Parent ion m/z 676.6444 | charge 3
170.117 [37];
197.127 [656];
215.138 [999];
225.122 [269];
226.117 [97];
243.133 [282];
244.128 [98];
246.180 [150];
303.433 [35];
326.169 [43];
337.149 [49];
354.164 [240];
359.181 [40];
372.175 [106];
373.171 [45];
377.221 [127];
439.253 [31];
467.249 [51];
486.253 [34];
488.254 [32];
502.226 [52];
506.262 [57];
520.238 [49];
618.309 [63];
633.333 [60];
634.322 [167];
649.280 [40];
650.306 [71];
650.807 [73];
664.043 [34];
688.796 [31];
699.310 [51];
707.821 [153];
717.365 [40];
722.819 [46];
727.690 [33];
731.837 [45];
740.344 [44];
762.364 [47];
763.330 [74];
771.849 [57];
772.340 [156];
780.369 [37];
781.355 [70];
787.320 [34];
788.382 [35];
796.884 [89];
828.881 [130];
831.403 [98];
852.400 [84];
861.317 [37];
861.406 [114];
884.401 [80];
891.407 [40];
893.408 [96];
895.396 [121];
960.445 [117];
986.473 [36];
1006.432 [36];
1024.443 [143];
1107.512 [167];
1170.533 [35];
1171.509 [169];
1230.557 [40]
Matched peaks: a2 (215.138); b2 (243.133); b2-H2O (225.122); b3-H2O (354.164); y10 (1171.509); y10-CH4SO (1107.512); y6 (634.322); y13^2 (772.340); y12^2 (707.821); y2 (246.180); y9 (1024.443); y14^2 (828.881); y3 (377.221); y8 (895.396); y9-CH4SO (960.445); y15-CH4SO^2 (861.406); b3 (372.175); internal-DK (244.128); y8-CH4SO (831.403); y15^2 (893.408); y14-CH4SO^2 (796.884); y15-H2O^2 (884.401); y13-H2O^2 (763.330); y11^2 M+1 (650.807); y11^2 (650.306); y7 (781.355); y11-CH4SO^2 (618.309); y4 (506.262); y12-NH3^2 (699.310); b4-H2O (467.249); internal-EDKF (520.238); internal-EDK (373.171); y13-CH4SO^2 (740.344); b10-NH3 (1230.557); b8-H2O (986.473); y9-H2O (1006.432); internal-LEDK (486.253); y4-H2O (488.254); b11-H2O^2 (688.796)
Interpretation: EIELEDKFENM[Oxidation]GAQ[Deamidated]MVK - very likely
Chemical formula: C86H138N20O32S2
Theoretical neutral mass: 2026.9227 Da
Mass error: -5.6 ppm
Cleavages seen: 13 of 16
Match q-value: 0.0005
Observed mass: 2026.911 Da
Order taken from the database: E1-I2, G12-A13, V16-K17

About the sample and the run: Protein cleavage by trypsin. MS instrument: Orbitrap Fusion Lumos | fragmentation: HCD.